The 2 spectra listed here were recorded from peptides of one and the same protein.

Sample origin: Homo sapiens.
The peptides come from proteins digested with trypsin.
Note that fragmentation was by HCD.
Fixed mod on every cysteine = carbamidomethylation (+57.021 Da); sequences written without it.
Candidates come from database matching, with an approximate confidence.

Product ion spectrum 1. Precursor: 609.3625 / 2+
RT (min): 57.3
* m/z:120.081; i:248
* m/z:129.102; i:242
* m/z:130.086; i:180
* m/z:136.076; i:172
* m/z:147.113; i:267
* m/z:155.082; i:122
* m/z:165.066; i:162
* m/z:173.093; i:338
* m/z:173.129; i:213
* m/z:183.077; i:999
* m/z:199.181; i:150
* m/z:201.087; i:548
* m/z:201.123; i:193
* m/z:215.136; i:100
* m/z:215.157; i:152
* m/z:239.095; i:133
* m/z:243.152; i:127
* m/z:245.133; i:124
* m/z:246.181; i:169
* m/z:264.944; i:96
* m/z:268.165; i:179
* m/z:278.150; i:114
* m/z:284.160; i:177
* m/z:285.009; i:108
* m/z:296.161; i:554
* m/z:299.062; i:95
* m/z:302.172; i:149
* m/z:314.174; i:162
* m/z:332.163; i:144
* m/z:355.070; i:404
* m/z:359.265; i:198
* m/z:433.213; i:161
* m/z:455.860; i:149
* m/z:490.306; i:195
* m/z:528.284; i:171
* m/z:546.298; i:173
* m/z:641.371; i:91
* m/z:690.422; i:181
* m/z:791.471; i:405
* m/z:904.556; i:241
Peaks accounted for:
mz,ion
147.113,y1
246.181,y2
359.265,y3
490.306,y4
690.422,y6
791.471,y7
904.556,y8
201.087,b2
314.174,b3
129.102,y1-H2O
130.086,y1-NH3
183.077,b2-H2O
296.161,b3-H2O
173.093,a2
173.129,int SL-CO
201.123,int SL
245.133,int LM
284.160,int LTS-H2O
302.172,int LTS
332.163,int SLM
433.213,int TSLM
Top hit: (ac)-ASLLTSLMLVK - 99%

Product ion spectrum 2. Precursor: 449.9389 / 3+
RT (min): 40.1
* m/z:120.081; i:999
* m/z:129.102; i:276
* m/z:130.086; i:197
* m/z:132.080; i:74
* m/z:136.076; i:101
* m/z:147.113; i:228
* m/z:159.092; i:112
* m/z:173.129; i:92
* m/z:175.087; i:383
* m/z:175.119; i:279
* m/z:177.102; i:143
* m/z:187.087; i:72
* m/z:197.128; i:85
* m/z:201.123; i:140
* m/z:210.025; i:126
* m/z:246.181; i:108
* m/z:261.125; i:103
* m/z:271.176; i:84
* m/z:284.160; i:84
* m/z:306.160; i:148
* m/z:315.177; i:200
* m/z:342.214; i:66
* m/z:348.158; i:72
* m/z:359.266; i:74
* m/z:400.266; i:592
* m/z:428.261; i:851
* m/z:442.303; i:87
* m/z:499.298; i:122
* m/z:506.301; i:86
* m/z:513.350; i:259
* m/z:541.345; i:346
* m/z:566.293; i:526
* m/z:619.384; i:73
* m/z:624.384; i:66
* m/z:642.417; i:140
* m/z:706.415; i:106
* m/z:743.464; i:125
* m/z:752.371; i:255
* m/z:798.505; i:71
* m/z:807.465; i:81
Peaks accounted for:
mz,ion
147.113,y1
246.181,y2
359.266,y3
506.301,y4
619.384,y5
706.415,y6
807.465,y7
315.177,b3
428.261,b4
541.345,b5
271.176,b5^2
129.102,y1-H2O
130.086,y1-NH3
442.303,y4-CH4SO
642.417,y6-CH4SO
743.464,y7-CH4SO
624.384,b6-H2O
400.266,a4
513.350,a5
348.158,int SLM(ox)
Top hit: RASLLTSLM(ox)LVK - 99%

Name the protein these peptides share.
Radial spoke head protein 9 homolog (RSPH9, Q9H1X1).

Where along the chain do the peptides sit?
RASLLTSLMLVK (25-36), ASLLTSLMLVK (26-36).

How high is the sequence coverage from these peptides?
Together they cover 12 out of 276 residues (4%).